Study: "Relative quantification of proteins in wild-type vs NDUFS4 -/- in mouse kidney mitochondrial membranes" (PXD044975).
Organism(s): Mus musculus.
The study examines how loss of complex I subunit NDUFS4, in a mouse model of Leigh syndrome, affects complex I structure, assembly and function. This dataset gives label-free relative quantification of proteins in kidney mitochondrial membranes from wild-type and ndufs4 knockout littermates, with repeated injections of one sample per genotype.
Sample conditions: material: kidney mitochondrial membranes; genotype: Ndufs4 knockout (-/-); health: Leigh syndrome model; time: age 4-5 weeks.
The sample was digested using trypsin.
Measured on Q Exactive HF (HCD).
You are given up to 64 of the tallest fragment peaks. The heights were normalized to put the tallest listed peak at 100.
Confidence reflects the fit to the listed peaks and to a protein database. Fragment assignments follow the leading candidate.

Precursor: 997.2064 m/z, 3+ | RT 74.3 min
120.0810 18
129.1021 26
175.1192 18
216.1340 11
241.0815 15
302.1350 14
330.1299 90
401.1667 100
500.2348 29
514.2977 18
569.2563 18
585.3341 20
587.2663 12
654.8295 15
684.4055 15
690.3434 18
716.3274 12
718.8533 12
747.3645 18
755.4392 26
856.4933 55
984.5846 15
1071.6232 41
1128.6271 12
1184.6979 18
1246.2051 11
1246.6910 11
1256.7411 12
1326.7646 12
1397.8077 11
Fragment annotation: 175.1192 = y1 +R, 514.2977 = y4 +PIE, 585.3341 = y5 +A, 684.4055 = y6 +V, 755.4392 = y7 +A, 856.4933 = y8 +T, 984.5846 = y9 +K, 1071.6232 = y10 +S, 1184.6979 = y11 +I, 1326.7646 = y13 +AA, 1397.8077 = y14 +A, 1128.6271 = y23++, 330.1299 = b3 +[+42.0106]-TDA, 401.1667 = b4 +A, 500.2348 = b5 +V, 587.2663 = b6 +S, 654.8295 = b12++, 690.3434 = b13++ +A, 718.8533 = b14++ +G, 747.3645 = b15++ +G, 241.0815 = b2-H2O, 569.2563 = b6-H2O, 716.3274 = b7-H2O, 302.1350 = a3, 216.1340 = internal SK, 120.0810 = immonium F
Peptide: [+42.0106]-TDAAVSFAKDFLAGGVAAAISKTAVAPIER
Certainty: 99%
Formula: C134H217N35O42
Calculated monoisotopic mass: 2988.5920 Da
Error: +1.8 ppm
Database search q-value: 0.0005
Order not fixed by the main ion series: T1-A3, A8-L12, P27-E29